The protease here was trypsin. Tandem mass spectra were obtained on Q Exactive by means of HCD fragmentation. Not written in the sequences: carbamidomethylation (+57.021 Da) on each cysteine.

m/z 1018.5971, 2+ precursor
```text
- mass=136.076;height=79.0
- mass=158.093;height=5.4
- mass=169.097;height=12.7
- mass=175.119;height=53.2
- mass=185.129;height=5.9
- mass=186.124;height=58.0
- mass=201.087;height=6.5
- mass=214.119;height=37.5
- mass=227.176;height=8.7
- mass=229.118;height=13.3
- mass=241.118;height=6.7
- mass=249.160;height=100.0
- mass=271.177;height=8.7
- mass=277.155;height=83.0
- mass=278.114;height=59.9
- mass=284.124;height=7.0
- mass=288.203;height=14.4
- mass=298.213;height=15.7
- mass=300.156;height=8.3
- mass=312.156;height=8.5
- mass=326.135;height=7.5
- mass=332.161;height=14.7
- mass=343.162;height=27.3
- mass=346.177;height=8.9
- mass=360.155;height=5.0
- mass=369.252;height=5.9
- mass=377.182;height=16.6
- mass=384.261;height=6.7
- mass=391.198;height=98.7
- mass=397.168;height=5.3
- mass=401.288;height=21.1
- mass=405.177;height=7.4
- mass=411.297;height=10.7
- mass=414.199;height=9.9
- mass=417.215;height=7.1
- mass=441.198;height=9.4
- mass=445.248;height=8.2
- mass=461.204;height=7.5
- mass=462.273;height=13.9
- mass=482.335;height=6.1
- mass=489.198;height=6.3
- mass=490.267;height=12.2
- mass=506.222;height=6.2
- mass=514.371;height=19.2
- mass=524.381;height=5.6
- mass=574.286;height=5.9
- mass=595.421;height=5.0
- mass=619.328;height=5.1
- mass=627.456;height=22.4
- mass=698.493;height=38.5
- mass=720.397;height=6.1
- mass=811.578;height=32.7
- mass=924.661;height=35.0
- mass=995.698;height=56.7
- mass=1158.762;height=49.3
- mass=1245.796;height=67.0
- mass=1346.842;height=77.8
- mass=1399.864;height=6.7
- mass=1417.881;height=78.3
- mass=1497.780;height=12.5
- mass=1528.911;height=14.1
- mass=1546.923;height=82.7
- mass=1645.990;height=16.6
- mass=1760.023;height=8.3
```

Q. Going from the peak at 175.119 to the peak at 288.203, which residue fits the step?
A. gap=113.084; residue=leucine or isoleucine (L/I); residue mass=113.084

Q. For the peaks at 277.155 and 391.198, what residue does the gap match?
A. It works out to 114.043, which fits asparagine (N) (residue mass 114.043).

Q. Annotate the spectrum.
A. 249.160 is a2, 391.198 is b3, 277.155 is b2, 1546.923 is y14, 136.076 is imm(Y), 1417.881 is y13, 1346.842 is y12, 1245.796 is y11, 278.114 is YN internal, 186.124 is NV-CO internal, 995.698 is y9, 175.119 is y1, 1158.762 is y10, 698.493 is y6, 214.119 is NV internal, 924.661 is y8, 811.578 is y7, 343.162 is NVE internal, 627.456 is y5, 401.288 is y3, 514.371 is y4, 1645.990 is y15, 377.182 is YNV internal, 298.213 is ALL internal, 288.203 is y2, 1528.911 is y14-H2O, 462.273 is a4, 229.118 is VE internal, 490.267 is b4, 411.297 is LLAL internal, 414.199 is NVEA internal, 227.176 is LL internal, 271.177 is y2-NH3, 300.156 is VEA internal, 1760.023 is y16, 384.261 is y3-NH3, 1399.864 is y13-H2O, 201.087 is EA internal, 506.222 is YNVE internal, 369.252 is ALLA internal, 185.129 is AL internal, 158.093 is y1-NH3

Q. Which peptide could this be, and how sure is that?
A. LYNVEATSYALLALLLLR, 0.99

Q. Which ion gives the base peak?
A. Assignment for m/z 249.160: a2, i.e. the first 2 residues (LY), charge 1+, minus CO.